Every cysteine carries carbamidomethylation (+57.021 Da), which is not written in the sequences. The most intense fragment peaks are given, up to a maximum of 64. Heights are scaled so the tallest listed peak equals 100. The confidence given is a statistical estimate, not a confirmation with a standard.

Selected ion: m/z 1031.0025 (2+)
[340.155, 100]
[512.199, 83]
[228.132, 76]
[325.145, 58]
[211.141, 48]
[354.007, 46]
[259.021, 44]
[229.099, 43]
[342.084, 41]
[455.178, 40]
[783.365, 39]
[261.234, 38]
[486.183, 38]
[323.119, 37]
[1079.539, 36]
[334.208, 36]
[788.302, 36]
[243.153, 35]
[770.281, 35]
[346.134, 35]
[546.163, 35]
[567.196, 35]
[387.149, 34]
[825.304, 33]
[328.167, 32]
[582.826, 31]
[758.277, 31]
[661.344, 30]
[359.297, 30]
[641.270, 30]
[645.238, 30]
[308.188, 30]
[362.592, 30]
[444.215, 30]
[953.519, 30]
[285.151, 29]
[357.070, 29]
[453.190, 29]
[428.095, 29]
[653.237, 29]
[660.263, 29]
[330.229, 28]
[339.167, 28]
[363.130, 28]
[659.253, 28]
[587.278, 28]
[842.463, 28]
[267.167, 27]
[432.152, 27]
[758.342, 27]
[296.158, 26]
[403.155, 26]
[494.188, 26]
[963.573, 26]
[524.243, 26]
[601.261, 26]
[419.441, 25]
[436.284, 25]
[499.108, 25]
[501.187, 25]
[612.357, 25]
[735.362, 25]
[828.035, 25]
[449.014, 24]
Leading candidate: EIDDGEEVIEASLPMVITT
Estimated probability: 60%
Other contenders: another sequence or form 40%
Measured neutral mass: 2059.990 Da
Fragment ions:
m/z 340.16: b3-H2O
m/z 455.18: b4-H2O
m/z 512.20: b5-H2O
m/z 659.25: b6
m/z 770.28: b7-H2O
m/z 788.30: b7

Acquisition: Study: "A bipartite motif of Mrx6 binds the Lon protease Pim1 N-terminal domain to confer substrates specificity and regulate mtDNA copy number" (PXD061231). Sample from Saccharomyces cerevisiae. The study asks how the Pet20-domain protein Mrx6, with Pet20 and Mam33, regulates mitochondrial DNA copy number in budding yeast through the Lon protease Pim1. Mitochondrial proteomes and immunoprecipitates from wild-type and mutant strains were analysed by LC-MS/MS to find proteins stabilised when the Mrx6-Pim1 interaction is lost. Recorded for this sample: material: mitochondria. Protease: trypsin. Instrument = impact II. The peak lists were processed by MaxQuant, which moves fragments of known charge to their 1+ m/z.